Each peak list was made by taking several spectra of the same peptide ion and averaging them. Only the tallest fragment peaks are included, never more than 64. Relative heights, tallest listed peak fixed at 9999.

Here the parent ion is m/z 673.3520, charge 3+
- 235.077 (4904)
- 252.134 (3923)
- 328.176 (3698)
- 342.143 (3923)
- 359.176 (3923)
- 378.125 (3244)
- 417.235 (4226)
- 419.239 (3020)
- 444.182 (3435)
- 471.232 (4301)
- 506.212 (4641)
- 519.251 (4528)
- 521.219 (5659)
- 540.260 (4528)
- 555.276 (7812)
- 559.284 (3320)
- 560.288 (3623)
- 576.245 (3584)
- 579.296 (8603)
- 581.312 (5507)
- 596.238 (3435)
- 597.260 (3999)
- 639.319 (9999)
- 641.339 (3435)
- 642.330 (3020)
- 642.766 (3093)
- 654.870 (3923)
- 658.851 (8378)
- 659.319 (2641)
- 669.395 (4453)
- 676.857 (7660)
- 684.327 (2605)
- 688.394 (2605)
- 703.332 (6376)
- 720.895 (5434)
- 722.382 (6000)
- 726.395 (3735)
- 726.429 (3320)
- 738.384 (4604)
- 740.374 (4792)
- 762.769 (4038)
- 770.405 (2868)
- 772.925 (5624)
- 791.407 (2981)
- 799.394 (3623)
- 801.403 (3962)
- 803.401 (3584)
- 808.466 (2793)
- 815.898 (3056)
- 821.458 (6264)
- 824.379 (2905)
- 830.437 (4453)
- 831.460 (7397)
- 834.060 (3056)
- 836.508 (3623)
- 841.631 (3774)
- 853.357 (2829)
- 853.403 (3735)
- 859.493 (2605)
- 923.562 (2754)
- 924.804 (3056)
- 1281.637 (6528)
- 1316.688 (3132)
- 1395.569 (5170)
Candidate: AATDPVFPPGIVDVYGIMR
Conf.: 90%
Modifications: none
Formula: C93H144N22O26S
Intensity explained: 24%
Backbone bonds with an ion: 8 of 18
Order not shown by the fragments: A1-D4, P5-V6, P9-V12, Y15-G16, I17-R19
Fragment matches: internal PPG 252.13; y3 419.24; b6 555.28; y5 639.32; y12++ 658.85; b7-H2O 684.33; y6 738.38; y14-H2O++ 772.93; b8 799.39; y15-H2O++ 821.46; y15++ 830.44; y7 853.40; y12 1316.69

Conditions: Biological source: Zea mays. Fragmentation mode: CID.